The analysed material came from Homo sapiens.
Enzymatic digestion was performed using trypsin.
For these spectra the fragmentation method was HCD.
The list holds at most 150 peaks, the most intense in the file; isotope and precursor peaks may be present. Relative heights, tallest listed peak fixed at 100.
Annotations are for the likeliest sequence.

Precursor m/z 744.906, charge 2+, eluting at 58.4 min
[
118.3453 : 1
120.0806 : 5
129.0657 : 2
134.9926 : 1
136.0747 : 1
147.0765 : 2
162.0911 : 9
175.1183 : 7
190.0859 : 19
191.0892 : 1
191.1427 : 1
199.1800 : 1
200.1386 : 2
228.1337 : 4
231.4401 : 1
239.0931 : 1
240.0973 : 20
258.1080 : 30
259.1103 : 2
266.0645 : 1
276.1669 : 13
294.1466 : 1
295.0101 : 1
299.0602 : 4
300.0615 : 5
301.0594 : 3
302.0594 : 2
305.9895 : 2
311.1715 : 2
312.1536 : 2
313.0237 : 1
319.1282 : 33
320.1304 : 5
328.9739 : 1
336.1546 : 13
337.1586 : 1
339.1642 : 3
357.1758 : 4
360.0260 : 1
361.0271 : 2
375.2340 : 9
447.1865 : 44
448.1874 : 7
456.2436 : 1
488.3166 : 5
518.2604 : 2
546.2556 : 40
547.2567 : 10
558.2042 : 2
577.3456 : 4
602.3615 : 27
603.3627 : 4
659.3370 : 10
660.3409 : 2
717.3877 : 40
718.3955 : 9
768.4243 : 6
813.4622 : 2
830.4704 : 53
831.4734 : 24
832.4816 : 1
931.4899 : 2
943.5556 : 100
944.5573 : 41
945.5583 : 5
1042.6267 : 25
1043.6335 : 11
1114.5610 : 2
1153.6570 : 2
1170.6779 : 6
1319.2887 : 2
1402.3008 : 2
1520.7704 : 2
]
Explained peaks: [(175.1183, "y1 +R"), (276.1669, "y2 +T"), (375.2340, "y3 +V"), (488.3166, "y4 +I"), (602.3615, "y5 +N"), (717.3877, "y6 +D"), (830.4704, "y7 +L"), (943.5556, "y8 +I"), (1042.6267, "y9 +V"), (1170.6779, "y10 +Q"), (190.0859, "b1 +[+42.0106]-F"), (319.1282, "b2 +E"), (447.1865, "b3 +Q"), (546.2556, "b4 +V"), (659.3370, "b5 +I"), (1153.6570, "y10-NH3"), (162.0911, "a1"), (518.2604, "a4"), (200.1386, "internal QV-CO"), (228.1337, "internal QV"), (240.0973, "internal EQ-H2O"), (258.1080, "internal EQ"), (339.1642, "internal EQV-H2O"), (357.1758, "internal EQV"), (456.2436, "internal ILDN"), (120.0806, "F immonium"), (191.0892, "b1 isotope"), (259.1103, "internal EQ isotope"), (320.1304, "b2 isotope"), (448.1874, "b3 isotope"), (547.2567, "b4 isotope"), (603.3627, "y5 isotope"), (660.3409, "b5 isotope"), (718.3955, "y6 isotope"), (831.4734, "y7 isotope"), (832.4816, "y7 2nd isotope"), (944.5573, "y8 isotope"), (945.5583, "y8 2nd isotope"), (1043.6335, "y9 isotope")]
Rank 1: [+42.0106]-FEQVILDNIVTR (prob. 99%)
Mods: acetylation on the N-terminus
Monoisotopic mass: 1487.7984 Da
Explained intensity: 90%
From protein: Uridine phosphorylase 2 (UPP2, O95045)
Residues: 173-184
Taxon: Homo sapiens
Residues whose order the peaks leave open: none